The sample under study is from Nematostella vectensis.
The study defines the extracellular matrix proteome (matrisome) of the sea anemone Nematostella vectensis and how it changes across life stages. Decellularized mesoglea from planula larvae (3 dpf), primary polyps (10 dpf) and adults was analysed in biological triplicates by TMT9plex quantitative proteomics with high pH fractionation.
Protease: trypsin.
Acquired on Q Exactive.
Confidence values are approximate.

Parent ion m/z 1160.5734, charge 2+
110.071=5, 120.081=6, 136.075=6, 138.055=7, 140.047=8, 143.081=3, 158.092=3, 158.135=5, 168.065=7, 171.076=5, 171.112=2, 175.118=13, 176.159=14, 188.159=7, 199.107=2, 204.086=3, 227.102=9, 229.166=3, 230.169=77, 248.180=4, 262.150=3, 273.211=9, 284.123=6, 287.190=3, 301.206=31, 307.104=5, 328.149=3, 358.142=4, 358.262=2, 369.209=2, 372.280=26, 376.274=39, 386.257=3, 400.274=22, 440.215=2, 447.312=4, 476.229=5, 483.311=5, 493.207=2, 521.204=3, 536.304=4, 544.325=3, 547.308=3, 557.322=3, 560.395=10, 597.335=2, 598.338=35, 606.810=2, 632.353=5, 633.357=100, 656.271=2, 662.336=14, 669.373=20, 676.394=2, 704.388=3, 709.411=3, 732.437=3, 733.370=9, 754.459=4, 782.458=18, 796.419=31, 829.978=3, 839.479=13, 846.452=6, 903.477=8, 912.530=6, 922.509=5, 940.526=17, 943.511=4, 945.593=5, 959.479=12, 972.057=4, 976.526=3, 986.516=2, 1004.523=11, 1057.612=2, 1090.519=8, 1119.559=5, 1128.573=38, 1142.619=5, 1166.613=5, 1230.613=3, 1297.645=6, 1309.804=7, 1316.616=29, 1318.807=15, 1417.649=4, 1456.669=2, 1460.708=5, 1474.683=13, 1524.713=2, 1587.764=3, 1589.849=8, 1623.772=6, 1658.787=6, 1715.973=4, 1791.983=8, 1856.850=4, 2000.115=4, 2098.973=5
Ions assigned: 376.274 (y1 +K[+229.1629]); 536.304 (y2 +C[+57.0215]); 633.357 (y3 +P); 796.419 (y4 +Y); 959.479 (y5 +Y); 1090.519 (y6 +M); 1316.616 (y8 +PE); 1417.649 (y9 +T); 1474.683 (y10 +G); 1587.764 (y11 +L); 1658.787 (y12 +A); 301.206 (b1 +[+229.1629]-A); 400.274 (b2 +V); 547.308 (b3 +M[+15.9949]); 662.336 (b4 +D); 733.370 (b5 +A); 846.452 (b6 +L); 903.477 (b7 +G); 1004.523 (b8 +T); 1230.613 (b10 +PE); 1524.713 (b12 +MY); 358.262 (y1-H2O); 1456.669 (y10-H2O); 483.311 (b3-CH4SO); 598.338 (b4-CH4SO); 669.373 (b5-CH4SO); 782.458 (b6-CH4SO); 839.479 (b7-CH4SO); 940.526 (b8-CH4SO); 986.516 (b8-H2O); 1166.613 (b10-CH4SO); 273.211 (a1); 372.280 (a2); 976.526 (a8); 1128.573 (precursor-CH4SO(2+)); 171.112 (internal-LG); 199.107 (internal-TP); 227.102 (internal-PE); 328.149 (internal-TPE); 358.142 (internal-PEM); 369.209 (internal-LGTP); 521.204 (internal-PEMY); 136.075 (Y immonium); 230.169 (cleaved tag)
Peptide call: [+229.1629]-AVM[+15.9949]DALGTPEMYYPC[+57.0215]K[+229.1629]
Estimated confidence: very high, 99%
Mods: a TMT 6/10/11-plex tag on the N-terminus, oxidation on M3, carbamidomethylation on C15 and a TMT 6/10/11-plex tag on K16 | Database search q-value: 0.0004 | Protein: Prolyl 4-hydroxylase alpha subunit Fe(2+) 2OG dioxygenase domain-containing protein (NEMVEDRAFT_v1g240746, A7RUA0) | Observed mass: 2319.132 Da | Order taken from the database: P9-E10